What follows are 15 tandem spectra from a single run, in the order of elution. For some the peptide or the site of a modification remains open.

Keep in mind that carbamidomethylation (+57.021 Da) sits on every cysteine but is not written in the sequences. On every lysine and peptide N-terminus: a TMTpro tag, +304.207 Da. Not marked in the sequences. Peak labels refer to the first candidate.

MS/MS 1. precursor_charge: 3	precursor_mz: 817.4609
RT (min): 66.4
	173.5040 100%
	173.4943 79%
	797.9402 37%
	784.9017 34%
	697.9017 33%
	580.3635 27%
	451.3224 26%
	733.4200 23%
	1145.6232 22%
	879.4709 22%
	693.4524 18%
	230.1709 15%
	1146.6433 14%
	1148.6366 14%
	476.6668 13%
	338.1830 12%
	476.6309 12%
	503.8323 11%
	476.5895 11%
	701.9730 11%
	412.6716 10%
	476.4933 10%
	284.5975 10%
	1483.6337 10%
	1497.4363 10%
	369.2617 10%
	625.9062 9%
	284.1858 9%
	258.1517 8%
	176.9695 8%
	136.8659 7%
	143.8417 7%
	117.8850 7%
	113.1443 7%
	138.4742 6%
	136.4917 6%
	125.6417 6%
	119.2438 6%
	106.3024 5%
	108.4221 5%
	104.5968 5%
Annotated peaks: 451.32 is y1; 580.36 is y2; 693.45 is y3; 369.26 is b1 2+; 697.90 is b8 2+; 733.42 is b9 2+; 797.94 is b10 2+; 879.47 is b11 2+
ID: KAAQNSGEAEYIEK
Chance of being right: 95%
Lower-ranked matches: -
Modified residues: only the fixed ones
Precursor mass error: -1.0 ppm
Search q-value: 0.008

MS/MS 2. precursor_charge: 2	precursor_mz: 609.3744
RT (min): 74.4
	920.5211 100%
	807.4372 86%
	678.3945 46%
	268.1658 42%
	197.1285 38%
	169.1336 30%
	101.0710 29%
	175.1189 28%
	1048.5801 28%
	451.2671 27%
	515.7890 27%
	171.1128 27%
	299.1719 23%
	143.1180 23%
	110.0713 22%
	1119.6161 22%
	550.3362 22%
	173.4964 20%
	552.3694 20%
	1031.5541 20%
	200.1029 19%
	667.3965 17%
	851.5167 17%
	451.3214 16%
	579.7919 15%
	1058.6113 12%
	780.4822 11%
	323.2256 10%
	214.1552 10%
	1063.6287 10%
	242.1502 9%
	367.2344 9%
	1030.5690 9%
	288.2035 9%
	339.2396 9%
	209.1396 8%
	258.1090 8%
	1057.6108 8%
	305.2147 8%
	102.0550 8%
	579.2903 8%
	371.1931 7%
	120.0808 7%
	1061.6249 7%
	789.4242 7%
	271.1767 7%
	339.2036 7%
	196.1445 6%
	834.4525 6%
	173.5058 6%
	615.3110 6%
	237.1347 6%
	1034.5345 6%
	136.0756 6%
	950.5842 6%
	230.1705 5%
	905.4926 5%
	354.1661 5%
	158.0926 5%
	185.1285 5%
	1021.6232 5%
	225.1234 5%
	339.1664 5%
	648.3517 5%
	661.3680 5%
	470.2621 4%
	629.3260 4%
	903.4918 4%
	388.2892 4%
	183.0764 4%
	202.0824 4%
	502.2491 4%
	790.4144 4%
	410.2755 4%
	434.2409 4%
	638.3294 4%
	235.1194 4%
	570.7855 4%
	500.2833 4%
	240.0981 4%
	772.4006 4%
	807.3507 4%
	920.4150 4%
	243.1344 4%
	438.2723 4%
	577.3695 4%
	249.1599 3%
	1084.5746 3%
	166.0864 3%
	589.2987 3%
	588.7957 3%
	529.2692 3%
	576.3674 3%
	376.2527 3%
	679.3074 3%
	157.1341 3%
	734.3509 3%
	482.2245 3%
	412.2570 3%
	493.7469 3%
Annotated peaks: no assignments
ID: unassigned

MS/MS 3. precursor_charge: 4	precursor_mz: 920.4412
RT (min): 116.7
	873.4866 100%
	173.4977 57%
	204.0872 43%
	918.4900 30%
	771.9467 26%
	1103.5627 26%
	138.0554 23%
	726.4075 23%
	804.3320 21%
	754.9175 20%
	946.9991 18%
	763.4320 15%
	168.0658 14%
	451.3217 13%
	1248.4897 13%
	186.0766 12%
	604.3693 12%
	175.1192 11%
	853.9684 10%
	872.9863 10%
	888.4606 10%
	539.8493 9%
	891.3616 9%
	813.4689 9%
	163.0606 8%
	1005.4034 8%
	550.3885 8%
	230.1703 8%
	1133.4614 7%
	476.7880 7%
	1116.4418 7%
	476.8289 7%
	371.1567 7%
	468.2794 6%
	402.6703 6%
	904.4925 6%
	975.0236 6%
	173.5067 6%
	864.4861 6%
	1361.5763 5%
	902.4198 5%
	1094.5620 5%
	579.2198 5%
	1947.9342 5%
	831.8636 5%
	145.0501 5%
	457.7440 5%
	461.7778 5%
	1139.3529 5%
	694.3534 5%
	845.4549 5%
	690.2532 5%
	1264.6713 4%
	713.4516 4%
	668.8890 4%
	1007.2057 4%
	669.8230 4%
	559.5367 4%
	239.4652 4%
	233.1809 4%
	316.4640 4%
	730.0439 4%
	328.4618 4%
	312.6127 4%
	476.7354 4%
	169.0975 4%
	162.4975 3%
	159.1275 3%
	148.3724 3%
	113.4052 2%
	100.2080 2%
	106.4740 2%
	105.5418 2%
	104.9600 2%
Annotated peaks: no assignments
ID: no peptide assigned
Seems to contain ions of: QNKVEEDGPTEGPTDILDQNSPQCEDR [z=4] - 175.12 is y1; 579.22 is y4; 804.33 is y6; 891.36 is y7; 1005.40 is y8; 1133.46 is y9; 1248.49 is y10; 1361.58 is y11

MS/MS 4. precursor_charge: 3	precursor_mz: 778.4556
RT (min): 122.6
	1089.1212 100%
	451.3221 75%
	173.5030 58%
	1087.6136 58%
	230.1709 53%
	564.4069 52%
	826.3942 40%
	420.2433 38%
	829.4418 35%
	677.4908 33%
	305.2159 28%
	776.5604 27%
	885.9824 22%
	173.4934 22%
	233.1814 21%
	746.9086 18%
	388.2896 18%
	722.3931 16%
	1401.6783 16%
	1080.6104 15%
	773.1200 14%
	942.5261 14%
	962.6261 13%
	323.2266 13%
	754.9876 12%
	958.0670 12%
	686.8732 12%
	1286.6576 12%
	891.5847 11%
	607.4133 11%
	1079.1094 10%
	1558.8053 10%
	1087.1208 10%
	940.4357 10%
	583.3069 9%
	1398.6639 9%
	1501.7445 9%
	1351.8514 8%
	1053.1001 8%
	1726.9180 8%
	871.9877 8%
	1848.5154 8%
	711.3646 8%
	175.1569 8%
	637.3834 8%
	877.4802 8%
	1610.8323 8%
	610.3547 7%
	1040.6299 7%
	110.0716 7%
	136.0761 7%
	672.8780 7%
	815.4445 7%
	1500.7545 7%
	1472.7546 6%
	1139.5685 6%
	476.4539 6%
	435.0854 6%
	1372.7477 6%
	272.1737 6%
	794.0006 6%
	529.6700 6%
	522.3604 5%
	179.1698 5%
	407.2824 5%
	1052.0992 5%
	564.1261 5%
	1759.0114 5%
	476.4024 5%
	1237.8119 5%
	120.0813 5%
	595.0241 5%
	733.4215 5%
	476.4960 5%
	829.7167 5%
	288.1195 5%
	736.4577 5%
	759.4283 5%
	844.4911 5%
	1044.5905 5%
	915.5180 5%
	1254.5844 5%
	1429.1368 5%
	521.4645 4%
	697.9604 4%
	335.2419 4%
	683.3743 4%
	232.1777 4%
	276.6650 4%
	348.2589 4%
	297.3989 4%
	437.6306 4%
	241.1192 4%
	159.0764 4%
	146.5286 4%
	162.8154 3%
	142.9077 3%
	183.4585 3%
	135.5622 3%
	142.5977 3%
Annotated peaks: no assignments
ID: none found
Seems to contain ions of: DYQDNKADVILK [z=3] - 451.32 is y1; 564.41 is y2; 583.31 is b2; 677.49 is y3; 711.36 is b3; 776.56 is y4; 826.39 is b4; 891.58 is y5; 940.44 is b5; 962.63 is y6; 1558.81 is b8

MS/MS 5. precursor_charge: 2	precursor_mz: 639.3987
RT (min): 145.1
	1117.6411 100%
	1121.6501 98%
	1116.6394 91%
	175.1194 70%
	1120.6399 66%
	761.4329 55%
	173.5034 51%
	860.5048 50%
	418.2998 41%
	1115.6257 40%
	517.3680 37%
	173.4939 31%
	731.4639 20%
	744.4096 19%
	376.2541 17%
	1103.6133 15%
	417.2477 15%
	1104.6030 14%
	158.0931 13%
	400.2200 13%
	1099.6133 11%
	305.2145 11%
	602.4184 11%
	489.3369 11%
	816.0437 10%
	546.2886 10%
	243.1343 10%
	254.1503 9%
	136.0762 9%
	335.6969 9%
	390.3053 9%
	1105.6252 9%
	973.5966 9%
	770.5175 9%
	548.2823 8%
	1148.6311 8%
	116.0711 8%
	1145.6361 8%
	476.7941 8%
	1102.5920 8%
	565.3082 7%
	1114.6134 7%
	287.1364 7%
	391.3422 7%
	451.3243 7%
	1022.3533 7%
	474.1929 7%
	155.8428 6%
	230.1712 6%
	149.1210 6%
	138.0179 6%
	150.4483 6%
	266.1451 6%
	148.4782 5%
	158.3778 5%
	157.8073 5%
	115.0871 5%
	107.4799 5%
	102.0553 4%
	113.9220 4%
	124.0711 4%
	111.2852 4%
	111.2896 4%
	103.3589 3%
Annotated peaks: 175.12 is y1; 565.31 is y5; 761.43 is y7; 860.50 is y8; 418.30 is b1; 517.37 is b2; 770.52 is b5; 158.09 is y1-NH3; 548.28 is y5-NH3; 744.41 is y7-NH3; 390.31 is a1; 254.15 is int(PVG); 136.08 is imm(Y); 305.21 is tag ion
ID: LVPVGYGIR
Chance of being right: 70%
Lower-ranked matches: other (prob. 30%)
Probable second peptide in the scan: ALLEEIER [z=2] - 417.25 is y3; 489.34 is b2; 546.29 is y4; 602.42 is b3; 731.46 is b4; 973.60 is b6

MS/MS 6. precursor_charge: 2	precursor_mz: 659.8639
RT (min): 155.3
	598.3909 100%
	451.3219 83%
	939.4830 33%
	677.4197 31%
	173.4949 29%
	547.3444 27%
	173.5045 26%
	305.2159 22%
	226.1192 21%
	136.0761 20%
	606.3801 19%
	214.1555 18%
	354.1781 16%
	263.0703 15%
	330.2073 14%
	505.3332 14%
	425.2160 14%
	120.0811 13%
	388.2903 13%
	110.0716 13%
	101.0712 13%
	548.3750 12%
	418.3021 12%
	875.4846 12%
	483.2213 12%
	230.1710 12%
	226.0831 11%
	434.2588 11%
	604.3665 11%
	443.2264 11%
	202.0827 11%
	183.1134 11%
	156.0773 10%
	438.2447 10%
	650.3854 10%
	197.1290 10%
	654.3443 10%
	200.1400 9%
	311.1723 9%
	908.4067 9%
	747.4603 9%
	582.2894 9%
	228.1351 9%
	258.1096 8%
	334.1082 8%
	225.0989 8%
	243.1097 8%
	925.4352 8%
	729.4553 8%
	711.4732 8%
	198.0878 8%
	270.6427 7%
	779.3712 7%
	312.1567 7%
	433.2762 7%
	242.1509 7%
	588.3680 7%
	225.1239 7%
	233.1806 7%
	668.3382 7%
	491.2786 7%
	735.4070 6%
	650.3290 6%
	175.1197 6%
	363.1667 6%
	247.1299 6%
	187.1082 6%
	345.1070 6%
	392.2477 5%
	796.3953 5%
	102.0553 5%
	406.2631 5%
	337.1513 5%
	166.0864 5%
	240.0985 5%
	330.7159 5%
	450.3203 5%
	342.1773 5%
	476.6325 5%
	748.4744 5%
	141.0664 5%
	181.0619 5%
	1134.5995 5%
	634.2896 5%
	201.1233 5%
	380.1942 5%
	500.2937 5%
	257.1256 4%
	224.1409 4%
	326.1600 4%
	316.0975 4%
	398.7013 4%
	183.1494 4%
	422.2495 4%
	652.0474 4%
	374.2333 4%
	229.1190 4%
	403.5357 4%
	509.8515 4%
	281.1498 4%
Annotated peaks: no assignments
ID: unassigned

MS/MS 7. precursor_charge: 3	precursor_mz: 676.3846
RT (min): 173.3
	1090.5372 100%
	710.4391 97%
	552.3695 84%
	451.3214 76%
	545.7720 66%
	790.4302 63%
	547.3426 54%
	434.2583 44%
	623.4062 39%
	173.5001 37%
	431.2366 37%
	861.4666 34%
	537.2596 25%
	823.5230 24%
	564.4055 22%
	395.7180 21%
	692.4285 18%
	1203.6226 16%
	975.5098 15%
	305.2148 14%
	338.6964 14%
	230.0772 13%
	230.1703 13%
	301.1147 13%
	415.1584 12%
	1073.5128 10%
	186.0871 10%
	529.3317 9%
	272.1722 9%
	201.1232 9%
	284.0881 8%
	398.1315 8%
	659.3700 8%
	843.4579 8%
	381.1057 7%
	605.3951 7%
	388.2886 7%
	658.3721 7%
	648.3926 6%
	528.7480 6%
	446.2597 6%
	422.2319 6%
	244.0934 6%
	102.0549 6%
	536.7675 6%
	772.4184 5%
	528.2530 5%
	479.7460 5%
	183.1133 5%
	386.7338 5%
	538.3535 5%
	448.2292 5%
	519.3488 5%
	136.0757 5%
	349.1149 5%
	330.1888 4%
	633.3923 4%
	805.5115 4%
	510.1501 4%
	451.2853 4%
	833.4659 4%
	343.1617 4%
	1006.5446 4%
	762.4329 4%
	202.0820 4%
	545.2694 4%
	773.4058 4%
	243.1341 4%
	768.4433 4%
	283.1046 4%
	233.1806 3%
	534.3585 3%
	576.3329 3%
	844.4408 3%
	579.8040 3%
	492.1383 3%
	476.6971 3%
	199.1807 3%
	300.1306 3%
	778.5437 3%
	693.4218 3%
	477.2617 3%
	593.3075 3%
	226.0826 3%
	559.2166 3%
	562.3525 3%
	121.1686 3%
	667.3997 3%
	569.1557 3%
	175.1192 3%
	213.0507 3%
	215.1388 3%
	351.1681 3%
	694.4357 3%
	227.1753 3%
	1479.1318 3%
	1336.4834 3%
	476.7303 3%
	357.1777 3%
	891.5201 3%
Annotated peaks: no assignments
ID: unknown
Seems to contain ions of: ELENANDLLSATK [z=3] - 451.32 is y1; 547.34 is b2; 552.37 is y2; 623.41 is y3; 710.44 is y4; 790.43 is b4; 823.52 is y5; 861.47 is b5; 975.51 is b6; 1090.54 is b7; 1203.62 is b8

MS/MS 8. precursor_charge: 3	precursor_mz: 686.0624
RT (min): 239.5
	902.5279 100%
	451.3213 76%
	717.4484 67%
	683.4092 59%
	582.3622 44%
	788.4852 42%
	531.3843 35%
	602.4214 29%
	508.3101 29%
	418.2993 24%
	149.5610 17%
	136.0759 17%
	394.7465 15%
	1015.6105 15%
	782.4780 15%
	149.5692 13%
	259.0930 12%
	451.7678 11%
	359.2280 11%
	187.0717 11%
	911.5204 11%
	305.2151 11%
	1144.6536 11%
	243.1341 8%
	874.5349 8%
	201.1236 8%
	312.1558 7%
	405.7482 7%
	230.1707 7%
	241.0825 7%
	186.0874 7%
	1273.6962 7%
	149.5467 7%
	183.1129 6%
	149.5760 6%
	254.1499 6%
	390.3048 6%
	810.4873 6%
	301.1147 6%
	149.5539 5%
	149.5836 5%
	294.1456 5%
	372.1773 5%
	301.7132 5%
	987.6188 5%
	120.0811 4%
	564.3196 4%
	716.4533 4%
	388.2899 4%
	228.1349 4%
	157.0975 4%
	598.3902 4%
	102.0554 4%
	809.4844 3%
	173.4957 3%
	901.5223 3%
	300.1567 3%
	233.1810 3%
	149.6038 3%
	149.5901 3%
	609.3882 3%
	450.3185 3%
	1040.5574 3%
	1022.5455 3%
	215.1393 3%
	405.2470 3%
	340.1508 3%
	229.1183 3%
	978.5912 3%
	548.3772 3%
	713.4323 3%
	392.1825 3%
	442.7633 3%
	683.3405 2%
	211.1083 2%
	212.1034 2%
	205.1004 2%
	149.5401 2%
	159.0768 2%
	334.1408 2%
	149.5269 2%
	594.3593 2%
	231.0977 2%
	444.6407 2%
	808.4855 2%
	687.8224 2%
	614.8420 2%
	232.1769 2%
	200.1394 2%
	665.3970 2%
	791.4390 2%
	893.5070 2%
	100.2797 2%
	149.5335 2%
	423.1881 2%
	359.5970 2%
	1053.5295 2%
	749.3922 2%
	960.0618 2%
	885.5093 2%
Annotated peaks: no assignments
ID: unknown
Seems to contain ions of: LLADANLEEVTMK [z=3] - 451.32 is y1; 531.38 is b2; 582.36 is y2; 602.42 is b3; 683.41 is y3; 717.45 is b4; 782.48 is y4; 788.49 is b5; 902.53 is b6; 911.52 is y5; 1015.61 is b7; 1040.56 is y6; 1144.65 is b8; 1273.70 is b9

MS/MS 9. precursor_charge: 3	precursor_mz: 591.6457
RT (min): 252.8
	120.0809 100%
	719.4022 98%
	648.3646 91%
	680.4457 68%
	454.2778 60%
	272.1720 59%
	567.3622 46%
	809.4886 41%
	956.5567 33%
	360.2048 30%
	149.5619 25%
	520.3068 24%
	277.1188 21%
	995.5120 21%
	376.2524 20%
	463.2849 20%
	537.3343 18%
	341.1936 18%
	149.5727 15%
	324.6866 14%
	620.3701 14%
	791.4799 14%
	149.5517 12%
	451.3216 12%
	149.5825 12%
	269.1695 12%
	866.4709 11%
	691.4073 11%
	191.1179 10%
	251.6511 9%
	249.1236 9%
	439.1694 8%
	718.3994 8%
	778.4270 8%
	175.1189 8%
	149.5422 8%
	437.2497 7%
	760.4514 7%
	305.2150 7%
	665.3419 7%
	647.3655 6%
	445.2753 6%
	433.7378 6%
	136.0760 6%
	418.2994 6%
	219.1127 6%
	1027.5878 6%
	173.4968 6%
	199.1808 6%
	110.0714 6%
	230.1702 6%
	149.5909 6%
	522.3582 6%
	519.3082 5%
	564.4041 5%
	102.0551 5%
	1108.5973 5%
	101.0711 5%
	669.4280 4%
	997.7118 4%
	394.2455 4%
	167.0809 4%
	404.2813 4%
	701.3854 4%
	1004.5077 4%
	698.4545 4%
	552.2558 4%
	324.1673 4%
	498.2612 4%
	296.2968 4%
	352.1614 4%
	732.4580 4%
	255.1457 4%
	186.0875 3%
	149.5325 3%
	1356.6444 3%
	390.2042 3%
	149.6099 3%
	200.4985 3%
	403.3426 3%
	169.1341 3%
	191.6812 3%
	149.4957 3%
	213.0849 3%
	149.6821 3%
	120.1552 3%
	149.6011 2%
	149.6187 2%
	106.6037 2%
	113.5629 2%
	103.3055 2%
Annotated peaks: no assignments
ID: unidentified

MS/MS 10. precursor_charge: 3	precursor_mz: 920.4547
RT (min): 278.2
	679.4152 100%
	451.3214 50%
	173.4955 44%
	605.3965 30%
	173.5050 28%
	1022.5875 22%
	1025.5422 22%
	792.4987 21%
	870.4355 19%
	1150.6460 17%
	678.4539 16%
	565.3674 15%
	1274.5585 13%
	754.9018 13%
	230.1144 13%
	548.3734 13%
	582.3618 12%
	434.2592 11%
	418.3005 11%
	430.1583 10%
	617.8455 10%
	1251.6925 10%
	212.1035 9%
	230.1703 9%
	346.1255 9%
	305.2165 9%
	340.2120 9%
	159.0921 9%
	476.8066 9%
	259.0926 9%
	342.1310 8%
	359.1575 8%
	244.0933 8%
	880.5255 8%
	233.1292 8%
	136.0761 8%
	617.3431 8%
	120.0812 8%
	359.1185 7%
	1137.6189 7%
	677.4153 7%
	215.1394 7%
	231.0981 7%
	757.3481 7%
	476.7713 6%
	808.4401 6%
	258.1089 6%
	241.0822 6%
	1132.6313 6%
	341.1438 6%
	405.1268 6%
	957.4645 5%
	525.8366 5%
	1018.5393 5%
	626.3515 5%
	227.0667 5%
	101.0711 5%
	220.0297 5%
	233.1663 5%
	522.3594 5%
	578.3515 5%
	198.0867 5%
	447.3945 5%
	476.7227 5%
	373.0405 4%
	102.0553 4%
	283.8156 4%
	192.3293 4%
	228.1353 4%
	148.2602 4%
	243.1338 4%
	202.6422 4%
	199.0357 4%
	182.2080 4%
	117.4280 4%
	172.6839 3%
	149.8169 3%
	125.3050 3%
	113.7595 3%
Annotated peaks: 451.32 is y1; 605.40 is y3; 1025.54 is y6; 434.26 is b1; 757.35 is b3; 870.44 is b4; 957.46 is b5; 1274.56 is b8; 405.13 is int(SSDD); 102.06 is imm(E); 120.08 is imm(F); 136.08 is imm(Y); 305.22 is tag ion
ID: EYCISSDDLFSLPYCPGK
Chance of being right: 75%
Lower-ranked matches: other (prob. 25%)
Probable second peptide in the scan: LFLNETQTQEITEDIPMK [z=3] - 565.37 is b2; 582.36 is y2; 678.45 is b3; 679.42 is y3; 792.50 is b4; 1022.59 is b6; 1137.62 is y7; 1150.65 is b7; 1251.69 is b8

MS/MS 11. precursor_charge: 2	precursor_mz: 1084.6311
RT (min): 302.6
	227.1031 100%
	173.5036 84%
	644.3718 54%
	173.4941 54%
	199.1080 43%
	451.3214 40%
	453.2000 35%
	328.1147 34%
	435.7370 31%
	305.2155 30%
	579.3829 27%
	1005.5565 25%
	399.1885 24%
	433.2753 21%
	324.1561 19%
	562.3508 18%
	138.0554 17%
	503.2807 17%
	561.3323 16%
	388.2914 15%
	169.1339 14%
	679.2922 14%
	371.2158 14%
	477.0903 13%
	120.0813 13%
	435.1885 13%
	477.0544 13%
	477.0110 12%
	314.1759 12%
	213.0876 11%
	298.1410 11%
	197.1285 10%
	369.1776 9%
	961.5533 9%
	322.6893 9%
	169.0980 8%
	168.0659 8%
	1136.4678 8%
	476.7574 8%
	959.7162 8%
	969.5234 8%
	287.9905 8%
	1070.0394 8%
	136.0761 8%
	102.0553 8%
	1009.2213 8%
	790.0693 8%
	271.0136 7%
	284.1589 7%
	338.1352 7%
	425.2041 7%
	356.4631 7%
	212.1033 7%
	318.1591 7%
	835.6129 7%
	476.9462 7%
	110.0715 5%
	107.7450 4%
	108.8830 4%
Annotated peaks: no assignments
ID: unidentified

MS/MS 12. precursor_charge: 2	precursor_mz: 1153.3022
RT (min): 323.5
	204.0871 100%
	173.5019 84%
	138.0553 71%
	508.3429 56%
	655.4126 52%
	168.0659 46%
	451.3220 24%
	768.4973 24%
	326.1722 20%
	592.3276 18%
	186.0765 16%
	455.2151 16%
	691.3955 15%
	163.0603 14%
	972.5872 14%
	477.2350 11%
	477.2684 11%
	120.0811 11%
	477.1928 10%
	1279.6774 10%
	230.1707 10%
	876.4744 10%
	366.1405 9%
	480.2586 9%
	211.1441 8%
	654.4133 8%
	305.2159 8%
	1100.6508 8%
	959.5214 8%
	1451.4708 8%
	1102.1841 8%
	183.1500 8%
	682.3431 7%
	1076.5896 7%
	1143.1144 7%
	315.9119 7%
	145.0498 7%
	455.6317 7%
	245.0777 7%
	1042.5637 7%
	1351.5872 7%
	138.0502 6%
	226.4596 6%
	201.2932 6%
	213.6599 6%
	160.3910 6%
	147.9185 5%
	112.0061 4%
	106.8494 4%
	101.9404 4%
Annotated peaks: no assignments
ID: unassigned

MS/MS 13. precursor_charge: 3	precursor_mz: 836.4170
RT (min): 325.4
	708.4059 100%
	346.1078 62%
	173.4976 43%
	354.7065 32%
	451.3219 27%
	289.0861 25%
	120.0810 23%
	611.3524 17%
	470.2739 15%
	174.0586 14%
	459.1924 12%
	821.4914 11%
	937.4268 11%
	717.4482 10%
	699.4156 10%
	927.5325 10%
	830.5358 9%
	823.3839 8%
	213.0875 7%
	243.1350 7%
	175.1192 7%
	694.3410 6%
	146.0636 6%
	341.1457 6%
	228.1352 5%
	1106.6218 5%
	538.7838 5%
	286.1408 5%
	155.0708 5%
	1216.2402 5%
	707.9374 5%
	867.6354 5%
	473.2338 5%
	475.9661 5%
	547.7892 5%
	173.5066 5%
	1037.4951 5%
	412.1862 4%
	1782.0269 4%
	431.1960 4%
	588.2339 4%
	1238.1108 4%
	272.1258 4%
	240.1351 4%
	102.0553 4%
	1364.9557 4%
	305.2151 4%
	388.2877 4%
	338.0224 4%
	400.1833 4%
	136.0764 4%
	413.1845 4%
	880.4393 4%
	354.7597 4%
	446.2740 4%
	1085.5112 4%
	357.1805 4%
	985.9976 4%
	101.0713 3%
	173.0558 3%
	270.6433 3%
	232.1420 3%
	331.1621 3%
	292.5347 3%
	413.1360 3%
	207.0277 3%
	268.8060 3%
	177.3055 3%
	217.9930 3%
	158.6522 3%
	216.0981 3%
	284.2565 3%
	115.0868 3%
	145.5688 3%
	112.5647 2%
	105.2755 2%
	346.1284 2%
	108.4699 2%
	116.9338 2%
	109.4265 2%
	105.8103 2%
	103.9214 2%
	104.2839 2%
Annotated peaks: no assignments
ID: unidentified

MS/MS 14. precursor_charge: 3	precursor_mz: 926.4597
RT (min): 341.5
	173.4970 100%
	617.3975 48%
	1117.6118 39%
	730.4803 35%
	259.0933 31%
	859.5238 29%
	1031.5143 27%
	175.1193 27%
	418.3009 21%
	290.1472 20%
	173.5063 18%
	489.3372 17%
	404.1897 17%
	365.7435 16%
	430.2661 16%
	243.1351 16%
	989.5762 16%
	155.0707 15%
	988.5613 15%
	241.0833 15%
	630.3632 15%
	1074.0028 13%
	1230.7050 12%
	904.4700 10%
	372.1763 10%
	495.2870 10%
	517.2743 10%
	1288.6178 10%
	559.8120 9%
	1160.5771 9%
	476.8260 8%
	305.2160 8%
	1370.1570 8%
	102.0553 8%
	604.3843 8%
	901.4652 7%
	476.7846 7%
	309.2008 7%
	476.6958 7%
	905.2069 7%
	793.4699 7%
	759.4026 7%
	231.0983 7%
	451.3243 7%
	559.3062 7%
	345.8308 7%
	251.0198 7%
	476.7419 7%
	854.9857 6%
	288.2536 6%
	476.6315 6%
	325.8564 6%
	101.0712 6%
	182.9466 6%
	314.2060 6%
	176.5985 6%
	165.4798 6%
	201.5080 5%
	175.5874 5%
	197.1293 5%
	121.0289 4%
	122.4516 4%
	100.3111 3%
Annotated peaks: no assignments
ID: no peptide assigned
Seems to contain ions of: IAQLEEELEEEQGNTELINDR [z=3] - 175.12 is y1; 290.15 is y2; 404.19 is y3; 489.34 is b2; 517.27 is y4; 617.40 is b3; 730.48 is b4; 759.40 is y6; 859.52 is b5; 988.56 is b6; 1031.51 is y9; 1117.61 is b7; 1288.62 is y11

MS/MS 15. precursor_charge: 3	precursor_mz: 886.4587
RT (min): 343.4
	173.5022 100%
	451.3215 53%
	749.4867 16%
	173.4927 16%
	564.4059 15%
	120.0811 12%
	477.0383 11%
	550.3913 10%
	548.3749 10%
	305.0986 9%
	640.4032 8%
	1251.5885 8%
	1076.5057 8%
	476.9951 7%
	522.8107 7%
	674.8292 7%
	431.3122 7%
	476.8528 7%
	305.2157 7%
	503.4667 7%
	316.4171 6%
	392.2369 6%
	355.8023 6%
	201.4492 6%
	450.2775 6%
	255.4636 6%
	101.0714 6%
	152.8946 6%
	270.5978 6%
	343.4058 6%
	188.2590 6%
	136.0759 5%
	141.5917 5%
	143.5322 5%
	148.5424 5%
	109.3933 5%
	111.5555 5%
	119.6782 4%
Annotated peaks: no assignments
ID: no peptide assigned

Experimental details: The sample was sourced from Mus musculus. The study tests whether the microbial metabolite imidazole propionate (ImP) drives atherosclerosis through the imidazoline-1 receptor in myeloid cells. Mouse bone marrow-derived macrophages and embryonic fibroblasts were treated in vitro with or without ImP (10 µM), with or without the receptor antagonist AGN192403, for 3 h, then analysed by proteomics and phosphoproteomics. Proteins were digested with trypsin. The peptide ions were fragmented by HCD; the mass spectrometer was Orbitrap Fusion.